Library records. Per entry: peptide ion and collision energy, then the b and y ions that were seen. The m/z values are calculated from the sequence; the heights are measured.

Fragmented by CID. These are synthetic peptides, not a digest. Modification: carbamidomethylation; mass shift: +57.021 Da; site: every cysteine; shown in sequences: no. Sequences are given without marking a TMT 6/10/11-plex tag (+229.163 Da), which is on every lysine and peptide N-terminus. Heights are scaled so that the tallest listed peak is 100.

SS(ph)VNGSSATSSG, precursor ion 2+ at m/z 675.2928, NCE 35
250.1034;26.2 y3,
317.2022;2.4 b1,
351.1510;38.1 y4,
422.1881;16.7 y5,
484.2006;7.1 b2,
509.2202;42.9 y6,
583.2690;35.7 b3,
596.2522;33.3 y7,
653.2737;95.2 y8,
697.3120;66.7 b4,
754.3334;28.6 b5,
767.3166;38.1 y9,
841.3654;38.1 b6,
866.3850;2.4 y10,
928.3975;21.4 b7,
999.4346;100.0 b8,
1033.3834;4.8 y11,
1100.4823;78.6 b9,
1187.5143;9.5 b10

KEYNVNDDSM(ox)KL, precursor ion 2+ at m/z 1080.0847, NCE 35
489.3598;7.9 y2,
587.4281;15.7 b1,
661.3613;5.6 b7++,
716.4707;19.1 b2,
718.8748;4.5 b8++,
722.3530;2.2 y10++,
723.4272;42.7 y4,
838.4542;34.8 y5,
879.5340;7.9 b3,
953.4811;4.5 y6,
993.5770;20.2 b4,
1014.5374;16.9 b11++,
1067.5240;3.4 y7,
1092.6454;12.4 b5,
1166.5924;4.5 y8,
1206.6884;9.0 b6,
1280.6354;5.6 y9,
1321.7152;77.5 b7,
1436.7422;100.0 b8,
1443.6987;9.0 y10,
1523.7742;4.5 b9,
1572.7413;5.6 y11,
1670.8096;2.2 b10

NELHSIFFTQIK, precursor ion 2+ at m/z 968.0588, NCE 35
344.2131;21.0 b1,
376.2757;53.0 y1,
462.2610;2.0 b6++,
473.2557;98.0 b2,
489.3598;34.0 y2,
506.8051;1.0 y6++,
535.7952;5.0 b7++,
586.3398;76.0 b3,
609.3295;5.0 b8++,
617.4184;24.0 y3,
659.8533;6.0 b9++,
675.3926;5.0 y9++,
718.4661;52.0 y4,
723.3987;92.0 b4,
731.9346;3.0 y10++,
780.4246;13.0 b11++,
796.4559;1.0 y11++,
810.4307;59.0 b5,
865.5345;55.0 y5,
923.5148;66.0 b6,
1012.6029;100.0 y6,
1070.5833;38.0 b7,
1125.6869;38.0 y7,
1212.7190;95.0 y8,
1217.6516;23.0 b8,
1318.6993;5.0 b9,
1349.7778;52.0 y9,
1446.7579;22.0 b10,
1462.8619;28.0 y10,
1559.8419;26.0 b11,
1591.9045;4.0 y11